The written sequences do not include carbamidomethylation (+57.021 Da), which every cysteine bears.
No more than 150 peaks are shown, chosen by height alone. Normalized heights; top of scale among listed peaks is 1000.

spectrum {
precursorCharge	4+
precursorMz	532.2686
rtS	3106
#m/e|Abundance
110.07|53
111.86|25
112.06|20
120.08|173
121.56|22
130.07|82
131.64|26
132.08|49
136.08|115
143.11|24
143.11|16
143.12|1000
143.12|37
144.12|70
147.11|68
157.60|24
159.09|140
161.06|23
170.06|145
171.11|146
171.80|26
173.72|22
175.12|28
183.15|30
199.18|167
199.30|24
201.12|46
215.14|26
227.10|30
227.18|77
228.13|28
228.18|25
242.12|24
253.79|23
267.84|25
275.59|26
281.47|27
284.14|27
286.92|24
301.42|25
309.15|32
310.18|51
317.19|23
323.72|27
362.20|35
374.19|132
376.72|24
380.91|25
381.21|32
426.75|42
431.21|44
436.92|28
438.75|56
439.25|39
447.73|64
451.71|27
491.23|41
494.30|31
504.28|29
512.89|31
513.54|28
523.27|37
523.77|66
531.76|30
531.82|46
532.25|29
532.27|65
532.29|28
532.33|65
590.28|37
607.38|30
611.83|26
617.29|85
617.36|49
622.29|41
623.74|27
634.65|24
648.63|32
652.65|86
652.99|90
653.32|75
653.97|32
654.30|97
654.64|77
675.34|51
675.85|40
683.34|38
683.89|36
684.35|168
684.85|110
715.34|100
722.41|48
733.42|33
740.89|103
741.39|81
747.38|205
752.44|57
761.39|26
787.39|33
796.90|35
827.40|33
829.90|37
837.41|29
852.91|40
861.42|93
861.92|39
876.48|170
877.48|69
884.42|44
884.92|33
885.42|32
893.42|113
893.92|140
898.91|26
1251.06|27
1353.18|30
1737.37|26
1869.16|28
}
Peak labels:
110.07 imm. H
136.08 imm. Y
143.12 a2
144.12 a2 isotope
147.11 y1
159.09 imm. W
171.11 b2
228.13 b3
309.15 y4^2
431.21 y3
451.71 y7^2
532.27 prec^4
617.29 y4
652.65 y16^3
652.99 y16^3 isotope
653.32 y16^3 2nd isotope
683.34 y11-CH4SO^2
715.34 y11^2
787.39 y6
861.42 y14-CH4SO^2
861.92 y14-CH4SO^2 isotope
893.42 y14^2
893.92 y14^2 isotope
Leading candidate: GIGIENIHYLNDGLWHM(+15.99)K (prob. 0.99)
Theoretical neutral mass: 2125.0415 Da
Mass error: +1.8 ppm
Backbone bonds with an ion: 9 of 17
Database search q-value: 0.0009
Neutral mass: 2125.045 Da

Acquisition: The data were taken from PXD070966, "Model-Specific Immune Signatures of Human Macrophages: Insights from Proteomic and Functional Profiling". The sample was prepared from Homo sapiens. Cells lysed in RIPA buffer with protease and phosphatase inhibitors; 25 µg protein digested with the iST kit (trypsin, 2 h) on a PreON robot; label-free LC-MS/MS on an Orbitrap Exploris 480. Sample conditions: material: PBMC-derived macrophages; treatment: untreated; time: 48 h; medium: RPMI-1640 with 5% human serum and M-CSF. The digest was prepared with trypsin. Spectra were acquired by HCD fragmentation; the instrument was Orbitrap Exploris 480.